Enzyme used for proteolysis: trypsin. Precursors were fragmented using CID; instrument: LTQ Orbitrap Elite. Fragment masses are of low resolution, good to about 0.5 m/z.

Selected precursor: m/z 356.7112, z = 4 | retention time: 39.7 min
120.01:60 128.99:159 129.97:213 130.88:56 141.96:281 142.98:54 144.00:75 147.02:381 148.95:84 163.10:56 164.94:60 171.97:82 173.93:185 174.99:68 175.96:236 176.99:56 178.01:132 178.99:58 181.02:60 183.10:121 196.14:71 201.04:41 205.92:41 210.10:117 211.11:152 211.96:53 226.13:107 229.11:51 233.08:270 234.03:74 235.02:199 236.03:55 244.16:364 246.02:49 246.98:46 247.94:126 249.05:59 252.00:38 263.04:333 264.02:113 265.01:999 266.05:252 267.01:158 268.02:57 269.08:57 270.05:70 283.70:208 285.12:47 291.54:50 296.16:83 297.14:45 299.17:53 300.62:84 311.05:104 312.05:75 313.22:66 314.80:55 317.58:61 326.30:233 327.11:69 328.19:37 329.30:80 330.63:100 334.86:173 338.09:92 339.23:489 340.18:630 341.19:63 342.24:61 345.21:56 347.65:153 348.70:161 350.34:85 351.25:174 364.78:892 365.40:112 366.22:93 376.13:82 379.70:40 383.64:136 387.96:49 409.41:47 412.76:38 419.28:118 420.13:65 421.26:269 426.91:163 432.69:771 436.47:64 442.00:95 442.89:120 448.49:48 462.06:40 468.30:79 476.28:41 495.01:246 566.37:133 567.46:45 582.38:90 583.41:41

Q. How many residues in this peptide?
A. 12 residues in total.

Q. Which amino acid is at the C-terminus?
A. K = lysine.

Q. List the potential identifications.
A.
* KGIHFIPQRAEK - 0.99

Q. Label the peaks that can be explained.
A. 147.02: y1+ | 364.78: y6++ | 421.26: y7++ | 495.01: y8++ | 432.69: y11+++ | 299.17: b3+ | 348.70: b6++ | 419.28: b4-NH3+ | 120.01: Imm-F

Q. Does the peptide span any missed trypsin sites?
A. It contains 2, located after K1 and R9.

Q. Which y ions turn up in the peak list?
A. y1, y6, y7, y8 and y11.

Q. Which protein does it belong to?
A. Sulfide-quinone reductase (BAE27_14210, A0A1E7YUC4), residues 69 to 80.